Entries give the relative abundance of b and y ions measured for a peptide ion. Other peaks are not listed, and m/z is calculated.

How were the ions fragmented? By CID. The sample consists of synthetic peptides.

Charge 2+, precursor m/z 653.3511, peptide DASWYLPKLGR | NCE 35
232.140 | 20 <y2>
274.103 | 60 <b3>
285.690 | 20 <y5++>
342.232 | 20 <y6++>
345.224 | 50 <y3>
423.763 | 80 <y7++>
460.183 | 40 <b4>
473.319 | 40 <y4>
516.803 | 160 <y8++>
537.785 | 20 <b9++>
560.319 | 300 <y9++>
566.295 | 30 <b10++>
570.372 | 999 <y5>
595.838 | 400 <y10++>
623.246 | 180 <b5>
683.456 | 480 <y6>
736.330 | 70 <b6>
833.383 | 20 <b7>
846.520 | 609 <y7>
1032.599 | 70 <y8>
1074.562 | 30 <b9>
1119.631 | 30 <y9>
1131.583 | 20 <b10>

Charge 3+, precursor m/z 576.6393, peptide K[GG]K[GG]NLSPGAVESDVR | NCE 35
175.119 | 10 <y1>
274.187 | 280 <y2>
352.682 | 20 <y6++>
356.709 | 20 <b4++>
389.214 | 20 <y3>
400.225 | 160 <b5++>
448.751 | 70 <b6++>
465.238 | 999 <y9++>
476.246 | 140 <y4>
477.262 | 60 <b7++>
485.283 | 40 <b2>
508.754 | 90 <y10++>
512.780 | 200 <b8++>
562.315 | 420 <b9++>
565.296 | 50 <y11++>
599.326 | 20 <b3>
605.289 | 260 <y5>
622.318 | 10 <y12++>
626.836 | 180 <b10++>
670.352 | 50 <b11++>
704.357 | 160 <y6>
712.410 | 70 <b4>
727.865 | 200 <b12++>
743.386 | 30 <y13++>
775.394 | 40 <y7>
777.400 | 20 <b13++>
799.442 | 430 <b5>
832.416 | 70 <y8>
929.469 | 170 <y9>
953.516 | 10 <b7>
1024.553 | 20 <b8>

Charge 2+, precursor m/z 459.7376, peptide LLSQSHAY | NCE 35
182.081 | 40 <y1>
227.175 | 290 <b2>
253.118 | 20 <y2>
314.207 | 30 <b3>
346.654 | 40 <y6++>
369.201 | 160 <b7++>
390.177 | 20 <y3>
403.196 | 20 <y7++>
442.266 | 80 <b4>
477.209 | 60 <y4>
605.268 | 40 <y5>
666.357 | 20 <b6>
692.300 | 999 <y6>
737.394 | 40 <b7>
805.384 | 40 <y7>

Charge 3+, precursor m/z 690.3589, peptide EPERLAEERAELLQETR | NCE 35
276.167 | 140 <y2>
477.730 | 16 <b8++>
533.268 | 62 <y4>
555.781 | 31 <b9++>
558.312 | 125 <y9++>
591.299 | 47 <b10++>
622.833 | 999 <y10++>
646.352 | 94 <y5>
655.820 | 62 <b11++>
696.367 | 62 <b6>
712.362 | 31 <b12++>
722.873 | 94 <y12++>
759.436 | 125 <y6>
768.904 | 47 <b13++>
779.415 | 140 <y13++>
825.410 | 219 <b7>
832.934 | 140 <b14++>
857.466 | 16 <y14++>
888.479 | 312 <y7>
897.455 | 343 <b15++>
921.987 | 16 <y15++>
947.979 | 47 <b16++>
954.453 | 31 <b8>
959.516 | 62 <y8>

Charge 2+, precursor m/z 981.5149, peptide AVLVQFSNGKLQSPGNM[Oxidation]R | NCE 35
284.197 | 54 <b3>
322.154 | 36 <y2>
383.265 | 91 <b4>
436.197 | 54 <y3>
493.219 | 54 <y4>
511.324 | 109 <b5>
522.795 | 36 <b10++>
579.338 | 18 <b11++>
590.271 | 999 <y5>
652.822 | 54 <y12++>
658.392 | 182 <b6>
677.304 | 872 <y6>
686.883 | 54 <b13++>
726.357 | 164 <y13++>
735.409 | 18 <b14++>
745.424 | 91 <b7>
763.920 | 54 <b15++>
790.386 | 200 <y14++>
805.362 | 381 <y7>
839.920 | 436 <y15++>
859.467 | 109 <b8>
896.462 | 472 <y16++>
916.489 | 200 <b9>
918.446 | 836 <y8>
945.996 | 109 <y17++>
1044.584 | 164 <b10>
1046.541 | 109 <y9>
1103.563 | 436 <y10>
1157.668 | 563 <b11>
1217.606 | 291 <y11>
1285.726 | 672 <b12>
1304.638 | 654 <y12>
1372.758 | 654 <b13>
1451.706 | 454 <y13>
1526.833 | 36 <b15>
1579.765 | 254 <y14>
1640.875 | 18 <b16>
1678.833 | 54 <y15>
1787.911 | 54 <b17>

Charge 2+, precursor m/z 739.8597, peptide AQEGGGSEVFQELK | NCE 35
260.197 | 80 <y2>
329.146 | 160 <b3>
386.167 | 40 <b4>
389.239 | 140 <y3>
443.188 | 40 <b5>
500.210 | 120 <b6>
517.298 | 300 <y4>
518.769 | 70 <y9++>
547.280 | 50 <y10++>
587.242 | 60 <b7>
640.312 | 509 <y12++>
664.366 | 769 <y5>
704.341 | 210 <y13++>
716.285 | 110 <b8>
763.435 | 360 <y6>
815.353 | 240 <b9>
892.477 | 300 <y7>
962.421 | 160 <b10>
979.509 | 290 <y8>
1036.531 | 310 <y9>
1090.480 | 150 <b11>
1093.552 | 360 <y10>
1150.574 | 939 <y11>
1219.523 | 160 <b12>
1279.616 | 999 <y12>
1332.607 | 220 <b13>

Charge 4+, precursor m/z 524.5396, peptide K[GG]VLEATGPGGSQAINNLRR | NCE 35
328.192 | 10 <b5++>
342.214 | 20 <b2>
378.716 | 70 <b6++>
393.241 | 20 <y6++>
407.227 | 140 <b7++>
428.759 | 999 <y7++>
447.244 | 539 <y13+++>
455.298 | 30 <b3>
455.753 | 50 <b8++>
480.927 | 120 <y14+++>
484.264 | 30 <b9++>
492.789 | 30 <y8++>
504.606 | 80 <y15+++>
512.775 | 70 <b10++>
536.305 | 40 <y9++>
556.291 | 10 <b11++>
564.815 | 130 <y10++>
584.340 | 30 <b4>
585.315 | 30 <y17+++>
593.326 | 150 <y11++>
641.013 | 30 <b18+++>
641.852 | 589 <y12++>
655.377 | 180 <b5>
655.839 | 40 <b13++>
670.363 | 250 <y13++>
672.390 | 10 <y5>
712.381 | 10 <b14++>
720.887 | 50 <y14++>
756.425 | 120 <b6>
813.446 | 120 <b7>
820.927 | 30 <y16++>
877.469 | 30 <y17++>

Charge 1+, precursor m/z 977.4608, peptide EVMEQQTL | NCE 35
360.159 | 30 <b3>
361.208 | 30 <y3>
489.267 | 180 <y4>
617.260 | 310 <b5>
618.309 | 210 <y5>
745.319 | 649 <b6>
749.350 | 250 <y6>
846.366 | 999 <b7>
848.418 | 20 <y7>

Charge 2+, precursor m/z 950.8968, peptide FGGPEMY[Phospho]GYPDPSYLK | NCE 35
359.171 | 10 <b4>
423.260 | 30 <y3>
488.214 | 40 <b5>
491.748 | 20 <y8++>
510.292 | 40 <y4>
520.258 | 10 <y9++>
607.345 | 999 <y5>
619.254 | 80 <b6>
641.773 | 30 <y10++>
707.293 | 20 <y11++>
722.372 | 50 <y6>
771.815 | 20 <y12++>
819.425 | 939 <y7>
820.341 | 490 <y13++>
848.852 | 280 <y14++>
862.284 | 230 <b7>
919.306 | 240 <b8>
982.488 | 120 <y8>
1039.510 | 440 <y9>
1082.369 | 589 <b9>
1179.422 | 50 <b10>
1282.539 | 440 <y10>
1294.449 | 739 <b11>
1391.501 | 10 <b12>
1413.580 | 180 <y11>
1478.533 | 20 <b13>
1641.597 | 50 <b14>
1754.681 | 50 <b15>

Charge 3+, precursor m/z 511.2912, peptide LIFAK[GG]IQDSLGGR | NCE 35
227.175 | 80 <b2>
289.162 | 70 <y3>
366.685 | 10 <y7++>
374.244 | 10 <b3>
402.246 | 20 <y4>
423.227 | 50 <y8++>
445.281 | 10 <b4>
464.784 | 30 <b7++>
489.278 | 20 <y5>
544.296 | 30 <y9++>
565.814 | 20 <b9++>
579.815 | 70 <y10++>
604.305 | 50 <y6>
622.356 | 20 <b10++>
653.349 | 999 <y11++>
687.419 | 20 <b5>
709.891 | 20 <y12++>
800.503 | 10 <b6>